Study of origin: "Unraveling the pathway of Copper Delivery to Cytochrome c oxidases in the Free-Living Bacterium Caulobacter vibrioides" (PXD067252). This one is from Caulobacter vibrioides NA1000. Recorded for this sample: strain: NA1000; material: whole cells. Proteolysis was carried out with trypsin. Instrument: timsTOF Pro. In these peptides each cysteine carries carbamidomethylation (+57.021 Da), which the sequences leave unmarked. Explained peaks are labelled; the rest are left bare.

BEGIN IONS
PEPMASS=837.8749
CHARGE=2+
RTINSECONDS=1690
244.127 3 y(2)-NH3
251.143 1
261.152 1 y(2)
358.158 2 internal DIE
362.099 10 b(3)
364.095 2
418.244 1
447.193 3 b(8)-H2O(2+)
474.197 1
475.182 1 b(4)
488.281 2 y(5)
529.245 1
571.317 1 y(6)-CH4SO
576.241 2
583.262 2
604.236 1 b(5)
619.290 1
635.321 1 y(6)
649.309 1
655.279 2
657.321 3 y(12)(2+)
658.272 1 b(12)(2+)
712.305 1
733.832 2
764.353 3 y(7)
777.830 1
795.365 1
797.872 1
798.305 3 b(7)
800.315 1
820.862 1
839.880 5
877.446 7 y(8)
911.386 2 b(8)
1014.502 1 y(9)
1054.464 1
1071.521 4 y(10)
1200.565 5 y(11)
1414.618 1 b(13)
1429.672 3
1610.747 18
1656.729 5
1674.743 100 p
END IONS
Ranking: {"MDDIEGHLEM[Oxidation]AGVNK": 0.99}
Modified residues: oxidation on M10 | Theoretical neutral mass: 1673.7389 Da | Intensity explained: 74% | Bond coverage: 10 of 14 | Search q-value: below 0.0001 | Organism: Caulobacter vibrioides | Stretches of unproven order: M1-D3, A11-G12, N14-K15